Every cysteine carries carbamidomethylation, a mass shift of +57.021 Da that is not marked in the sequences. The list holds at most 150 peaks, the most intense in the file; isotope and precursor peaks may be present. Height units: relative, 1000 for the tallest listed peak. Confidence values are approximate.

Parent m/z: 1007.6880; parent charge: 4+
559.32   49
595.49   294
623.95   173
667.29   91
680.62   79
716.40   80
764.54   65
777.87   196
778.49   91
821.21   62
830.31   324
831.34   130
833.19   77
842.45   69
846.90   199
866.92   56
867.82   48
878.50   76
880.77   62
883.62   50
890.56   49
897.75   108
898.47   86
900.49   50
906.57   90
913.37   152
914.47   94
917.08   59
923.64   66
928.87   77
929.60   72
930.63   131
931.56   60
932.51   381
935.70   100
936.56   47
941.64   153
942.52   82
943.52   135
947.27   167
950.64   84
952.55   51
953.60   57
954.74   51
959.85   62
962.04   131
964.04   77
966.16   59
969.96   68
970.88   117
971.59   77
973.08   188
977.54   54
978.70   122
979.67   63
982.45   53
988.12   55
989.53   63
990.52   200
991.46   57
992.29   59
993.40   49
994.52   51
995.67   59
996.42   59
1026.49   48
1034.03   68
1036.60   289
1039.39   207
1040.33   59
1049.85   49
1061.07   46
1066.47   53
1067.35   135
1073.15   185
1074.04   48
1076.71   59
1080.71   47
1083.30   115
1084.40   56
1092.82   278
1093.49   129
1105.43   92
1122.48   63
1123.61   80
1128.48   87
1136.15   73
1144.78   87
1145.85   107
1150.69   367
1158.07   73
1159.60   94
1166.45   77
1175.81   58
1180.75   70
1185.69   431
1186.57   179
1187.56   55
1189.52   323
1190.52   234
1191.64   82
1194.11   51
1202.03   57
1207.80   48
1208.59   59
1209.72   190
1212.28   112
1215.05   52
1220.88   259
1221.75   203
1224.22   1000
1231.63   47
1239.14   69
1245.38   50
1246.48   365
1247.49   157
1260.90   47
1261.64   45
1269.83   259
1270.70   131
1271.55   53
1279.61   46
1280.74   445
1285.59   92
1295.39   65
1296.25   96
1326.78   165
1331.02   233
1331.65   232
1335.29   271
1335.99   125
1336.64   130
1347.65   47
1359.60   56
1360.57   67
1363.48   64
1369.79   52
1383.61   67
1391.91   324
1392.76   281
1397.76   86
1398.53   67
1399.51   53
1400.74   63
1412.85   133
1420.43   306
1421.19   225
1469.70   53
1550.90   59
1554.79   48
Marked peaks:
595.49	y9++
623.95	y10++
667.29	y5+
830.31	y6+
831.34	y6+ 13C
913.37	b7+
914.47	b7+ 13C
1039.39	y26+++ or a9+
1067.35	b9+
1150.69	y19++
1185.69	b19++
1189.52	y9+
1190.52	y9+ 13C
1246.48	y10+
1247.49	y10+ 13C
1269.83	b21++
1335.29	b22++
1359.60	y11+
1391.91	b23++
1420.43	b24++
Likeliest peptide: EYMETQMGPDYYYGRPYPQPAMIGPYVYDM[+15.9949]ETR
Certainty: 99%
Theoretical neutral mass: 4026.7249 Da | Error: -0.5 ppm | Intensity explained: 26% | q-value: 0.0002

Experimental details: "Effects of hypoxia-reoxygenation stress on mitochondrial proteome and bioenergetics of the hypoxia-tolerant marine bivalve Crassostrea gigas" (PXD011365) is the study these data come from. This one is from Magallana gigas. Experimental condition: material: gill mitochondria; extract: phosphoprotein-enriched mitochondrial proteins. Digestion was done with trypsin. MS2 resolution: low (0.5 m/z tolerance).